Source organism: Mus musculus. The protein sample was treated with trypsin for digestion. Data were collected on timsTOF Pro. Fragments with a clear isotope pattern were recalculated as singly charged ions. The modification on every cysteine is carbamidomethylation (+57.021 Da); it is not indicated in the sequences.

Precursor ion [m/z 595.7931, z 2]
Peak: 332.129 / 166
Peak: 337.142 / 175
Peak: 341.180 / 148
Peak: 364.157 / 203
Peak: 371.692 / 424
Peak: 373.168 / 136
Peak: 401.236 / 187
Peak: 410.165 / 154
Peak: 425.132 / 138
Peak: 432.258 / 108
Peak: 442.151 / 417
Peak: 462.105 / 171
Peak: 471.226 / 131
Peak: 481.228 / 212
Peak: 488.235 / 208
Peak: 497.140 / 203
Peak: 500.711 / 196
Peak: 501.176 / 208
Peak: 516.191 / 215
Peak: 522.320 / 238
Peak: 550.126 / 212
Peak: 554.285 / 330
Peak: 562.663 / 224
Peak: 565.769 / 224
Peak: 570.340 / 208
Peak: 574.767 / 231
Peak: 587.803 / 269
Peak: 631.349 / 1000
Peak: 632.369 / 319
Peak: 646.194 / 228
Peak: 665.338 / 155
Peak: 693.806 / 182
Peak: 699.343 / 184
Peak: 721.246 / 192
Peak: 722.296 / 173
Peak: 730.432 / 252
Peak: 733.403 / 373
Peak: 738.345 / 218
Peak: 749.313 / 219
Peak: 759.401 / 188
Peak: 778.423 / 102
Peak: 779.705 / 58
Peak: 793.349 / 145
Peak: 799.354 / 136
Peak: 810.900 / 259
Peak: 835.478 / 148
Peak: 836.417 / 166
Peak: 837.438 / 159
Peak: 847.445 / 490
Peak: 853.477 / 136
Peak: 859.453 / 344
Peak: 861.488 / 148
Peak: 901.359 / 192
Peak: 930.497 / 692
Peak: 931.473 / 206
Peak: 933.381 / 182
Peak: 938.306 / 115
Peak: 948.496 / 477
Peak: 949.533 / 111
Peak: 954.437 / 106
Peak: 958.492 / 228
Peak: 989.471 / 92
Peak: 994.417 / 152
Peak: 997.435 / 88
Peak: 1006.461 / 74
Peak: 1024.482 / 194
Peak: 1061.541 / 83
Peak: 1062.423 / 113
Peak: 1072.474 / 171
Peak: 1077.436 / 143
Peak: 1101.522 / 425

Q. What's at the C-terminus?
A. R, arginine.

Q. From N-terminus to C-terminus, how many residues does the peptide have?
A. It has 10 residues.

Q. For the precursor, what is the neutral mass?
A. Mass (neutral) 1189.572 Da, computed as (m/z − 1.00728) × 2.

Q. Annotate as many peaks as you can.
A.
631.349,y5
730.432,y6 +V
859.453,y7 +E
930.497,y8 +A
1061.541,y9 +M
332.129,b3 +EMA

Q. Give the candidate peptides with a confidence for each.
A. EMAEVTLQNR
Match probability: 99%
Also possible: none found

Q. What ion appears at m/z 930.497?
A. Ion: y8. m/z: 930.497. Corresponds to the last 8 residues (AEVTLQNR), charge 1+.

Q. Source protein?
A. Dynein regulatory complex subunit 4 (Gas8, Q60779), residues 268 to 277.

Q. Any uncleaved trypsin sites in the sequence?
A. Zero missed sites.

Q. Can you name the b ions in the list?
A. b3.